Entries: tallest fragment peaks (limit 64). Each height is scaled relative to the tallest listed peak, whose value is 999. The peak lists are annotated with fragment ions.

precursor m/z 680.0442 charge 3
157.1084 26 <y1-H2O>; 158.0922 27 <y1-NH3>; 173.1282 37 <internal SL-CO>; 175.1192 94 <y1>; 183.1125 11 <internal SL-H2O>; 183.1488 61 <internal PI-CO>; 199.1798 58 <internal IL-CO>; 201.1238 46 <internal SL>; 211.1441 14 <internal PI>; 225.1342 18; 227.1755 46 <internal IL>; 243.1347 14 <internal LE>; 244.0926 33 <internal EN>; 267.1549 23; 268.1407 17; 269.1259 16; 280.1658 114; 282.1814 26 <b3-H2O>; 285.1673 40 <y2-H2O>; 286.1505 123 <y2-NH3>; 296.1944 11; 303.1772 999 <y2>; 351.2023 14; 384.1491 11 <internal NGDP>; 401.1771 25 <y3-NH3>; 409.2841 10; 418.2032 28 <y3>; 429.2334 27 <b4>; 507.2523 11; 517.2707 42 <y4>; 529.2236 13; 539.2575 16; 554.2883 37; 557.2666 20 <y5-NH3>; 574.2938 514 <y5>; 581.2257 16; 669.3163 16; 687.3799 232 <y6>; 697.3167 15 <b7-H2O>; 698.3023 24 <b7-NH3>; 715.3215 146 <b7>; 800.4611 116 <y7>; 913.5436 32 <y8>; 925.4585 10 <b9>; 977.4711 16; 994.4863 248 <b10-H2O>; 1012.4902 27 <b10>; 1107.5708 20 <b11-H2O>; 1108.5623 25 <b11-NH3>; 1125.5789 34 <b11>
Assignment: VSLENGDPISILLLGVDQR
Reliability: confident
PTMs: none | Calculated monoisotopic mass: 2037.1106 Da | Error: +0.1 ppm | Backbone bonds with an ion: 12 of 18 | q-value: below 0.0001 | Organism: Priestia megaterium | Precursor neutral mass: 2037.111 Da | Residues the ladder does not order: V1-E4, N5-D7, P8-I9

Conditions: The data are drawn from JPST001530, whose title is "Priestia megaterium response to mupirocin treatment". Sample organism: Priestia megaterium NBRC 15308 = ATCC 14581. The study examines the expression of two isoleucyl-tRNA synthetase genes (ileS1, constitutive; ileS2, stress-induced and conferring mupirocin resistance) in Priestia megaterium. Cells were grown under control conditions and with mupirocin, and their proteomes were analysed. Experimental condition: strain: NBRC 15308 (ATCC 14581). Protease used: trypsin. MS/MS acquired on Q Exactive.